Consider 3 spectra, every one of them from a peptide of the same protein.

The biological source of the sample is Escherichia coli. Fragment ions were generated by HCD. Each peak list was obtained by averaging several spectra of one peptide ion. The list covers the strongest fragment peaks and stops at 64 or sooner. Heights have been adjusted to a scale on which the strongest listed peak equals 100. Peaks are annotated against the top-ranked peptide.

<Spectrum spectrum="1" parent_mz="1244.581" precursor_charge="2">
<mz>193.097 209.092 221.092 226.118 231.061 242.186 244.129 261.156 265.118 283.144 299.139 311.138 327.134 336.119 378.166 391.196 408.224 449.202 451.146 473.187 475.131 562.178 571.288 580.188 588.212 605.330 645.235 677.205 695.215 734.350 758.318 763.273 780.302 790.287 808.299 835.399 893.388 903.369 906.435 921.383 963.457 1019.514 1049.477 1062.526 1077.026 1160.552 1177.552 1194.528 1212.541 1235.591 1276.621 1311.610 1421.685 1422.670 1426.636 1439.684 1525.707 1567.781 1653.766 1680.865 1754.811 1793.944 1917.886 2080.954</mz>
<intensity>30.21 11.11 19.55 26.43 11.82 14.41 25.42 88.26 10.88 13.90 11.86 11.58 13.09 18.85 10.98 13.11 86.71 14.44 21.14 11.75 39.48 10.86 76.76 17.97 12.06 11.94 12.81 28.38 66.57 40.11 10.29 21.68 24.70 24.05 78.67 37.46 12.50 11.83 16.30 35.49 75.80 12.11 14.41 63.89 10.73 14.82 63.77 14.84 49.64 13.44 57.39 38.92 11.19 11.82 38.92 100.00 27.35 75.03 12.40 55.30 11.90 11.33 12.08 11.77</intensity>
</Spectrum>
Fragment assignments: 1439.684 y12 | 261.156 y2 | 408.224 y3 | 808.299 b7 | 571.288 y4 | 963.457 y8 | 1567.781 y13 | 695.215 b6 | 1062.526 y9 | 1177.552 y10 | 1276.621 y11 | 1680.865 y14 | 1212.541 b10 | 734.350 y5 | 475.131 int. DDED | 1311.610 b11 | 1426.636 b12 | 835.399 y6 | 921.383 b8 | 193.097 a2 | 677.205 b6-H2O | 1525.707 b13 | 244.129 y2-NH3 | 780.302 a7 | 790.287 b7-H2O | 451.146 b4 | 221.092 b2 | 336.119 b3 | 580.188 b5 | 906.435 y7 | 1194.528 b10-H2O | 1049.477 b9 | 242.186 int. LK | 283.144 int. YF-CO | 391.196 y3-NH3 | 327.134 int. YY | 893.388 a8 | 1653.766 b15 | 1019.514 y17^2 | 1917.886 b17 | 1754.811 b16 | 299.139 int. YY-CO | 903.369 b8-H2O | 231.061 int. DD | 1422.670 y12-NH3 | 2080.954 b18 | 473.187 int. DEDI | 311.138 int. YF | 1793.944 y15 | 1421.685 y12-H2O | 378.166 int. YVD | 265.118 int. TY | 562.178 b5-H2O | 1077.026 y18^2
Leading candidate: GYDDEDILKYVDVGATYYFNK
Match probability: 99%

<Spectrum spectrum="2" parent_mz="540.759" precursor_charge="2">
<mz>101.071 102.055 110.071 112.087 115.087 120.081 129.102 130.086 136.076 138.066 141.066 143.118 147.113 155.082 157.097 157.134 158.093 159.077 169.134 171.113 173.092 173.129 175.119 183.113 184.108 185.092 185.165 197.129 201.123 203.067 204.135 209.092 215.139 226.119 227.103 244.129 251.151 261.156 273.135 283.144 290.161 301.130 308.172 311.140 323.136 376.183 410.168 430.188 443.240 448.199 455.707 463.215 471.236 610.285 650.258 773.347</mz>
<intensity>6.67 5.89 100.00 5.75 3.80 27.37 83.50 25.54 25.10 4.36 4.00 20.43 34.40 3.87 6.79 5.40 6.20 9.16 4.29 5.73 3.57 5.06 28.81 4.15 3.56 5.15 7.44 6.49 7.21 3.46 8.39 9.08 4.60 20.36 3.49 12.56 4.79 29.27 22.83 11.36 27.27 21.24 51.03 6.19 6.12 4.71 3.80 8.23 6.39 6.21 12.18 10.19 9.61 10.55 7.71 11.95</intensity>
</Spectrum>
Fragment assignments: 110.071 immonium H | 129.102 y1-H2O | 308.172 b3 | 147.113 y1 | 261.156 y2 | 120.081 immonium F | 290.161 b3-H2O | 130.086 y1-NH3 | 136.076 immonium Y | 273.135 int. HY-CO | 301.130 int. HY | 143.118 a2 | 244.129 y2-NH3 | 455.707 y7^2 | 773.347 y6 | 283.144 int. YF-CO | 610.285 y5 | 463.215 y4 | 471.236 b4 | 443.240 a4 | 448.199 int. HYF | 311.140 int. YF | 171.113 b2 | 251.151 int. LH | 376.183 y3 | 203.067 int. SD
Leading candidate: GLHYFSDNK
Match probability: 99%

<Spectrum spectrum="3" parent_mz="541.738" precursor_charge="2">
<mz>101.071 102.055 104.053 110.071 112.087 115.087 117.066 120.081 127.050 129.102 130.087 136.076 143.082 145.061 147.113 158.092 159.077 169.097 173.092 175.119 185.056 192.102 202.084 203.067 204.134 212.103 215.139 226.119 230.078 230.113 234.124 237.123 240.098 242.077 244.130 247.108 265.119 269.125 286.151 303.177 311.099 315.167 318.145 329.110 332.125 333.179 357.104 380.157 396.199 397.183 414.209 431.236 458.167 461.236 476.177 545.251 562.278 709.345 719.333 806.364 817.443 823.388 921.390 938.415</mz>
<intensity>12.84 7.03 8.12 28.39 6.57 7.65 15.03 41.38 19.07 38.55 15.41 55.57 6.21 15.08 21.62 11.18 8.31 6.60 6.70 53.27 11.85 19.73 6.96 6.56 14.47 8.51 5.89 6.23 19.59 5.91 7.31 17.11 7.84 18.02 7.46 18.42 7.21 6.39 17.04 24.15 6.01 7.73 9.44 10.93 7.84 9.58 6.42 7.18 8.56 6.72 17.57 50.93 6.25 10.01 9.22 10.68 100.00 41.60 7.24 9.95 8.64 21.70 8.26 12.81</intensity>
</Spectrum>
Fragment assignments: 562.278 y4 | 175.119 y1 | 431.236 y3 | 709.345 y5 | 120.081 immonium F | 303.177 y2 | 823.388 y6 | 230.078 int. DN | 127.050 b2-H2O | 242.077 b3-H2O | 414.209 y3-NH3 | 286.151 y2-NH3 | 145.061 b2 | 117.066 a2 | 101.071 immonium Q | 938.415 y7 | 185.056 int. SD-H2O | 158.092 y1-NH3 | 545.251 y4-NH3 | 806.364 y6-NH3 | 921.390 y7-NH3 | 104.053 immonium M | 202.084 int. DN-CO | 112.087 immonium R-NH3 | 203.067 int. SD | 357.104 b4-NH3
Leading candidate: GSDNFMQQR
Match probability: 99%

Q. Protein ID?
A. Outer membrane porin C (ompC, P06996).

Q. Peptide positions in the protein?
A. GLHYFSDNK (40-48), GSDNFMQQR (137-145), GYDDEDILKYVDVGATYYFNK (309-329).

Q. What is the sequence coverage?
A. covered=39; length=367 residues; coverage=11%